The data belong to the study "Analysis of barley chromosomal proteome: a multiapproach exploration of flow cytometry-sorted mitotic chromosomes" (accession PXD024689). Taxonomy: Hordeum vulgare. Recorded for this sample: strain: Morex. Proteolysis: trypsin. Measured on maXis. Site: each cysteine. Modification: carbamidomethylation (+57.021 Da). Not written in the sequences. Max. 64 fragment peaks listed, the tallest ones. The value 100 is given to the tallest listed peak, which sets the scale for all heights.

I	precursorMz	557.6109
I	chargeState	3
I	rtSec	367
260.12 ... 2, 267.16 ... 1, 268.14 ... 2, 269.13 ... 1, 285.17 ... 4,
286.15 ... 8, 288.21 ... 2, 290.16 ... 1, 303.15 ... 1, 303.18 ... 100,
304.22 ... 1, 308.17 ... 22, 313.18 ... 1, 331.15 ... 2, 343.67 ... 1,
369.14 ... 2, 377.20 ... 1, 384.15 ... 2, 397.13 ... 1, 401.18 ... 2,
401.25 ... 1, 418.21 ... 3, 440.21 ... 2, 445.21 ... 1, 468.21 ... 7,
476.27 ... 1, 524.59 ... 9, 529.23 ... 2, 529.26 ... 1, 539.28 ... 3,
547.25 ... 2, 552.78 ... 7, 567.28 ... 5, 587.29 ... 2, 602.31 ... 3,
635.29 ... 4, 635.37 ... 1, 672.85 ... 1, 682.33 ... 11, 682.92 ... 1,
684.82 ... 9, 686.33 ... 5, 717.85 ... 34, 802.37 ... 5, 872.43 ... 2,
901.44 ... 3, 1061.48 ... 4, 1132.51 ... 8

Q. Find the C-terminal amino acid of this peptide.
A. R (arginine).

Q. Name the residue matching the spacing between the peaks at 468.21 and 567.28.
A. Gap: 99.07 | Match: valine (V) | Residue mass: 99.07

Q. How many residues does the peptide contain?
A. Residues: 15.

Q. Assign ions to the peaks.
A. 285.17: y2-18, 286.15: y2-17, 303.18: y2, 308.17: b3, 331.15: internal ACV, 343.67: y5-17^2, 369.14: internal HAC, 401.18: y3-17, 418.21: y3, 440.21: a4, 468.21: b4, 524.59: y14^3, 539.28: a5, 547.25: y4, 552.78: y10^2, 567.28: b5, 602.31: y11^2, 682.33: y12^2, 684.82: b13^2, 686.33: y5-17, 717.85: y13^2, 872.43: y7-17

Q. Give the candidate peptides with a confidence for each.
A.
#1 VHACVGGTSVREDQR, probability 0.99